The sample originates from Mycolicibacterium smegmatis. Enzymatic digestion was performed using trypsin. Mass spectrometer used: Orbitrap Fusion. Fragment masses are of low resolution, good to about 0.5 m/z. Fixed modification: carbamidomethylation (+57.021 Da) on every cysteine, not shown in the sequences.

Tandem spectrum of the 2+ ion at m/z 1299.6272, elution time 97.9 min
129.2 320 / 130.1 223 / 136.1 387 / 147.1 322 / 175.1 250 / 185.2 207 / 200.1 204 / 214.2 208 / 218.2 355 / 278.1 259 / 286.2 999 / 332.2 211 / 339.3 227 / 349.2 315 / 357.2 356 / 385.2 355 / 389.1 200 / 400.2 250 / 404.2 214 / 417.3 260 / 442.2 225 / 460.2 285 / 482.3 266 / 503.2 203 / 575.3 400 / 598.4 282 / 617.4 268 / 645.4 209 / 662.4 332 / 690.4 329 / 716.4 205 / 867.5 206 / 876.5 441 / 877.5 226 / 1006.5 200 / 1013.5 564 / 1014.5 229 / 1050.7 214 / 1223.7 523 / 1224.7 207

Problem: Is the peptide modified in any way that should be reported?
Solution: Modifications to report: none.

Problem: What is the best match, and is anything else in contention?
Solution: GDLVNYAGVSGDLNPIHWDDEIAK
Probability: 99%

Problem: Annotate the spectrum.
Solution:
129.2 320 y1-H2O / 130.1 223 unknown / 136.1 387 Imm-Y / 147.1 322 y1 / 175.1 250 unknown / 185.2 207 unknown / 200.1 204 y2-H2O / 214.2 208 unknown / 218.2 355 y2 / 278.1 259 unknown / 286.2 999 b3 / 332.2 211 unknown / 339.3 227 unknown / 349.2 315 unknown / 357.2 356 unknown / 385.2 355 b4 / 389.1 200 unknown / 400.2 250 unknown / 404.2 214 unknown / 417.3 260 unknown / 442.2 225 y4-H2O / 460.2 285 y4 / 482.3 266 b5-NH3 / 503.2 203 unknown / 575.3 400 y5 / 598.4 282 unknown / 617.4 268 unknown / 645.4 209 b6-NH3 / 662.4 332 b6 / 690.4 329 y6 / 716.4 205 b7-NH3 / 867.5 206 unknown / 876.5 441 y7 / 877.5 226 y7+i / 1006.5 200 unknown / 1013.5 564 y8 / 1014.5 229 y8+i / 1050.7 214 y19(2+) / 1223.7 523 y10 / 1224.7 207 y10+i

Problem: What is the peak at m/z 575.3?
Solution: It is y5 at m/z 575.3: the last 5 residues (DEIAK), charge 1+.

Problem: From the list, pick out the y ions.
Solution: y1, y2, y4, y5, y6, y7, y8, y10 and y19.

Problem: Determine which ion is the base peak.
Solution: That's b3 at m/z 286.2, in other words the first 3 residues (GDL), charge 1+.